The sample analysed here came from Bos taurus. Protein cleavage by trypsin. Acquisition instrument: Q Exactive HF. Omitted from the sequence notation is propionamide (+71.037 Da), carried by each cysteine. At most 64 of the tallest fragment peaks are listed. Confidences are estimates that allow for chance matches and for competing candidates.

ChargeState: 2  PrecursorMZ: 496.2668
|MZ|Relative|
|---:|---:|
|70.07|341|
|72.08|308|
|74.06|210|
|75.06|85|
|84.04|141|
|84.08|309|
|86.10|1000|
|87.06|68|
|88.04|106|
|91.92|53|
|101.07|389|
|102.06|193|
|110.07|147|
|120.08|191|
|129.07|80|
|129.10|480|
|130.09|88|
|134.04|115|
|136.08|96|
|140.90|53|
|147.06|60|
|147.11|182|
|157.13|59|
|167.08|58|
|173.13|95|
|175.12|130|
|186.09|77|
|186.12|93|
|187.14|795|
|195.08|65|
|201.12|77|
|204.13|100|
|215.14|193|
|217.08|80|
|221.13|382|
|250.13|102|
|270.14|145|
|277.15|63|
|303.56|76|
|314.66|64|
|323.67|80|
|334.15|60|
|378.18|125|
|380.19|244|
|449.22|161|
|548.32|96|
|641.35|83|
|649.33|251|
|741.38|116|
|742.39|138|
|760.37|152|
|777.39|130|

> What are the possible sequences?
1) TLQSLACGK [0.99]

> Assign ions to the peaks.
y1 (147.11), y2 (204.13), y3 (378.18), y4 (449.22), y6 (649.33), y7 (777.39), b2 (215.14), y1-18 (129.10), y1-17 (130.09), y2-18 (186.12), y7-17 (760.37), y7-18(2+) (380.19), a1 (74.06), a2 (187.14), int(SL-28) (173.13), int(SL) (201.12), immonium Q-17 (84.04), immonium K-17 (84.08), immonium L/I (86.10), immonium Q (101.07)